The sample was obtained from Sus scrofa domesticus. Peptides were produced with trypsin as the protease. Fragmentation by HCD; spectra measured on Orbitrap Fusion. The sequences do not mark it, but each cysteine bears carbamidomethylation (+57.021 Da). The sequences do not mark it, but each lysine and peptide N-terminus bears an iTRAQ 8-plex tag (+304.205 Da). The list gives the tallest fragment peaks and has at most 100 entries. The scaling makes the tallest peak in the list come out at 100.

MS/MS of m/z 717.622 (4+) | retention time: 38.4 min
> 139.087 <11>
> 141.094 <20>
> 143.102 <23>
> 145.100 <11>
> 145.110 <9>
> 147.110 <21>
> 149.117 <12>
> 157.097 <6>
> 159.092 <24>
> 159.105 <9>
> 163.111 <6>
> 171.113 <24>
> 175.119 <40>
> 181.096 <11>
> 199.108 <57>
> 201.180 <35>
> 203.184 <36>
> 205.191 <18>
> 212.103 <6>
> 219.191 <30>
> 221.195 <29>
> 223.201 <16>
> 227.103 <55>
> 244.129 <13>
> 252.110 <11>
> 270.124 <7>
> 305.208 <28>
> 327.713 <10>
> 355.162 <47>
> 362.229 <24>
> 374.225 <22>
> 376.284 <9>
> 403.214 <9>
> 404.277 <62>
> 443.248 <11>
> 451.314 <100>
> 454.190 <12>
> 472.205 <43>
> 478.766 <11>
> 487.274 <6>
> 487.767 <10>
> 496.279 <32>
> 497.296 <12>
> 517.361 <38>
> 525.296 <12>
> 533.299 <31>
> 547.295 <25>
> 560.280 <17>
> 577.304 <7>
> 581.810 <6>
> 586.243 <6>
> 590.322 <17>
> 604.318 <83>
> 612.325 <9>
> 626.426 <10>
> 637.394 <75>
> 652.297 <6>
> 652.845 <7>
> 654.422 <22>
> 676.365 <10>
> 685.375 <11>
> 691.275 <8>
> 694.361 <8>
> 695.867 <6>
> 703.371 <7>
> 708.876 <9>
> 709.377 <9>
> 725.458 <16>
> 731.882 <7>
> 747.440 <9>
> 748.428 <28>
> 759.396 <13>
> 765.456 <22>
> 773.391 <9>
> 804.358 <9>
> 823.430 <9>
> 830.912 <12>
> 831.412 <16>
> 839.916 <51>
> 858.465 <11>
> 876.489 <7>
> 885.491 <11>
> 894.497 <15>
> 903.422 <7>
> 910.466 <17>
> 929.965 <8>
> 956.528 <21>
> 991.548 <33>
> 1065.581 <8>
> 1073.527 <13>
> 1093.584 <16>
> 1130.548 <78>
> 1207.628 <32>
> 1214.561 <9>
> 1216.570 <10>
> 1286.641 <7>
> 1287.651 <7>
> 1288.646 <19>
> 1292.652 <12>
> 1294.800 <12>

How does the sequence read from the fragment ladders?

Since the precursor at m/z 717.622 has charge 4+, its neutral mass is 2866.459 Da.

y ladder, starting at 19.018 for water plus a proton, read from the C-terminus:
y1 451.314: +432.296 = K(+304.21)
y2 637.394: +186.080 = W
y3 765.456: +128.062 = Q
y4 894.497: +129.041 = E
y5 991.548: +97.051 = P
Step from the final y ion to the whole peptide (MH+): 1875.92 = an open gap

b-ion series, N-terminus onward, starting at 1.007 (a proton):
b1 404.277: +403.270 = V with the terminal +304.21
b2 517.361: +113.084 = L/I
b3 654.422: +137.061 = H
b4 725.458: +71.036 = A
b5 885.491: +160.033 = C(+57.02)
b6 956.528: +71.037 = A
b7 1093.584: +137.056 = H
b8 1207.628: +114.044 = N

Joining the ladders at b 1207.628 and y 991.548: 669.30 = an open gap

Reading, N- to C-terminus: VLHACAHN{669.30}PEQWK (unresolved stretches are given as masses). Each L may be isoleucine.

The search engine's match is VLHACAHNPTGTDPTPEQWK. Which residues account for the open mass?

669.30 = PTGTDPT (calculated 669.297)
The whole peptide comes to 2866.465 Da, against 2866.459 measured.

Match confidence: very strong
Peak labels: 451.314 y1 | 604.318 b8^2+ | 637.394 y2 | 404.277 b1 | 199.108 PT internal | 227.103 PE internal | 839.916 b13^2+ | 355.162 PEQ internal | 472.205 PTGTD internal | 517.361 b2 | 991.548 y5 | 496.279 y5^2+ | 1207.628 b8 | 748.428 y3-NH3 | 547.295 b7^2+ | 159.092 W immonium | 171.113 PT-CO internal | 654.422 b3 | 765.456 y3 | 956.528 b6 | 560.280 b13^3+ | 1093.584 b7 | 831.412 b13-NH3^2+ | 725.458 b4 | 894.497 y4 | 181.096 PT-H2O internal | 252.110 HN internal | 478.766 b6^2+ | 885.491 b5 | 443.248 b5^2+ | 626.426 a3 | 487.767 y5-NH3^2+ | 327.713 b3^2+ | 773.391 b12-H2O^2+ | 376.284 a1 | 747.440 y3-H2O | 403.214 b8^3+ | 929.965 b15-H2O^2+ | 694.361 b10-H2O^2+ | 731.882 b11^2+ | 876.489 y4-H2O | 703.371 b10^2+ | 1287.651 b9-NH3 | 652.845 b9^2+ | 212.103 NP internal | 487.274 y5-H2O^2+